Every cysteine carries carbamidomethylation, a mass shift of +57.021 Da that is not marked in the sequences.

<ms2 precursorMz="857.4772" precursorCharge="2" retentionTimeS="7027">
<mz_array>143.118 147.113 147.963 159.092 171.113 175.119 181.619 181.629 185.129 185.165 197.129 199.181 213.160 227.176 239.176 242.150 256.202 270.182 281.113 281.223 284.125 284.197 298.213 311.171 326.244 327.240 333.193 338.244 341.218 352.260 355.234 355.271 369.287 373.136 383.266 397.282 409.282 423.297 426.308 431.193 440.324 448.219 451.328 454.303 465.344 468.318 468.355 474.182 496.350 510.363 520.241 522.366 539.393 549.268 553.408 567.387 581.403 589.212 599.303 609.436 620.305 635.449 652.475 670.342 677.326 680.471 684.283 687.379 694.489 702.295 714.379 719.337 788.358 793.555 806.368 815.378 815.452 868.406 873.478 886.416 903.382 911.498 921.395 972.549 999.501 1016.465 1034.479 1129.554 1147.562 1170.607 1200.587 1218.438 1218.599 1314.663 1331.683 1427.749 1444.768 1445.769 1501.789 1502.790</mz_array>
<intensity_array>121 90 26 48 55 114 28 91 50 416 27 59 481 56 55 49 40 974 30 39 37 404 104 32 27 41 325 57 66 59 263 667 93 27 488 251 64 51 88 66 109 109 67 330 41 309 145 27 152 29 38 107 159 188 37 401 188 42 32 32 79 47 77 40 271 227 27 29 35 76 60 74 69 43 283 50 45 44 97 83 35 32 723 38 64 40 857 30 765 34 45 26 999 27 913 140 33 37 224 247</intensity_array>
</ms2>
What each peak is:
147.113 → y1 +K
333.193 → y2 +W
448.219 → y3 +D
549.268 → y4 +T
620.305 → y5 +A
677.326 → y6 +G
806.368 → y7 +E
921.395 → y8 +D
1034.479 → y9 +I
1147.562 → y10 +L
1218.599 → y11 +A
1331.683 → y12 +L
1444.768 → y13 +I
1501.789 → y14 +G
213.160 → b2 +VL
270.182 → b3 +G
383.266 → b4 +I
496.350 → b5 +L
567.387 → b6 +A
680.471 → b7 +L
793.555 → b8 +I
431.193 → y3-NH3
788.358 → y7-H2O
903.382 → y8-H2O
1016.465 → y9-H2O
1129.554 → y10-H2O
1200.587 → y11-H2O
1314.663 → y12-NH3
1427.749 → y13-NH3
714.379 → y13-NH3(2+)
185.165 → a2
355.271 → a4
468.355 → a5
539.393 → a6
652.475 → a7
143.118 → int LG-CO
171.113 → int LG
185.129 → int LA
199.181 → int IL-CO
227.176 → int IL
284.197 → int LGI
298.213 → int ILA
355.234 → int GILA
373.136 → int DEGA
397.282 → int LGIL
159.092 → imm W
1445.769 → y13 isotope
1502.790 → y14 isotope
Likeliest peptide: VLGILALIDEGATDWK - secure
Modifications: none
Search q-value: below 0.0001
Observed mass: 1712.940 Da
Order taken from the database: V1-L2

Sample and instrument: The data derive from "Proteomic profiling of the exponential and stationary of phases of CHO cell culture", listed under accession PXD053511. The sample material stems from Cricetulus griseus. Digestion enzyme: trypsin. Mass spectrometer Orbitrap Eclipse, fragmentation HCD.